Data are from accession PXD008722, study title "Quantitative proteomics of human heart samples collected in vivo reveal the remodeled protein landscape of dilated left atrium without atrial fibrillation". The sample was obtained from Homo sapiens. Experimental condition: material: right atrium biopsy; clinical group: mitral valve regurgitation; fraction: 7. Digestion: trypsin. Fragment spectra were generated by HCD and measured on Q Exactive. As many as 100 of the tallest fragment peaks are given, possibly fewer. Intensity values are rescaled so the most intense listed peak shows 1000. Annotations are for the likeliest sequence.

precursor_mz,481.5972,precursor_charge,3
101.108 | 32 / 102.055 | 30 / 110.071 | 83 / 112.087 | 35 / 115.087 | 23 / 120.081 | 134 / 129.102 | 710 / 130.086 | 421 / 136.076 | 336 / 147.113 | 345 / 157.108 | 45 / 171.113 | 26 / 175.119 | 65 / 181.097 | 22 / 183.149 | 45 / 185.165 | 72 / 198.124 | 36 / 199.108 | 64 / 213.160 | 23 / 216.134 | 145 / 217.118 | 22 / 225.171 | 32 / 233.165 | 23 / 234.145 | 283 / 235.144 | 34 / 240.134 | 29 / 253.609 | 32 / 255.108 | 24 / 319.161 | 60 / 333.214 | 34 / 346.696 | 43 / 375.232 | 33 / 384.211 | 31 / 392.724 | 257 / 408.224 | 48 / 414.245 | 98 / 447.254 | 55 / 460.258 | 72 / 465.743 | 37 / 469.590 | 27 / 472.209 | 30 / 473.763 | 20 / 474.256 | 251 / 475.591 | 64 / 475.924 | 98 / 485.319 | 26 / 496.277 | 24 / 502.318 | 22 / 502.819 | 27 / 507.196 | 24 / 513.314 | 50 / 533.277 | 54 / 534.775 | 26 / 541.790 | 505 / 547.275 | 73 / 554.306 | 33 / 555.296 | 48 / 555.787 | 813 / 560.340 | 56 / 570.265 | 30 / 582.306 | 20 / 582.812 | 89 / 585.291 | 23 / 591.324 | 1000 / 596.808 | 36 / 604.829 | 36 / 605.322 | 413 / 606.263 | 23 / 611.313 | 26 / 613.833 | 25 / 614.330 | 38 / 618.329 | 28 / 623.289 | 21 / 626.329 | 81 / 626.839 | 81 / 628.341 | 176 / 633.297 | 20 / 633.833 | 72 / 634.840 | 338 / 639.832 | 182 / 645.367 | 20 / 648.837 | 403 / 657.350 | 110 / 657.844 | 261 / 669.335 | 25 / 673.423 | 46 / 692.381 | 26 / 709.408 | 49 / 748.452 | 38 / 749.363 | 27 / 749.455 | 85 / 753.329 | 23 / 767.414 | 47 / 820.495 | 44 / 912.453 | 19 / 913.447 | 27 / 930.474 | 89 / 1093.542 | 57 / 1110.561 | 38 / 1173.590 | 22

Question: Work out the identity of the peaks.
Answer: {"101.11": "immonium K", "112.09": "immonium R-NH3", "129.10": "y(1)-H2O", "130.09": "y(1)-NH3", "136.08": "immonium Y", "147.11": "y(1)", "216.13": "y(2)-H2O", "217.12": "y(2)-NH3", "234.15": "y(2)", "333.21": "y(3)", "384.21": "b(7)-NH3^2", "392.72": "b(7)^2", "408.22": "y(6)^2", "414.25": "b(4)", "474.26": "b(8)^2", "475.59": "precursor-H2O^3", "475.92": "precursor-NH3^3", "485.32": "a(5)", "496.28": "y(4)", "513.31": "b(5)", "534.78": "y(9)-H2O^2", "547.28": "b(9)-NH3^2", "555.79": "b(9)^2", "582.31": "int RYYV", "596.81": "b(10)-NH3^2", "605.32": "b(10)^2", "611.31": "b(6)-NH3", "628.34": "b(6)", "634.84": "y(11)-H2O^2", "639.83": "b(11)-H2O^2", "648.84": "b(11)^2", "767.41": "b(7)-NH3", "912.45": "y(7)-H2O", "913.45": "y(7)-NH3", "930.47": "y(7)", "1093.54": "b(9)-NH3", "1110.56": "b(9)", "1173.59": "y(10)"}

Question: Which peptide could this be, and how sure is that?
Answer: RISGVDRYYVSK [0.99]

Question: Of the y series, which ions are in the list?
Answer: y1, y2, y3, y4, y6, y7 and y10.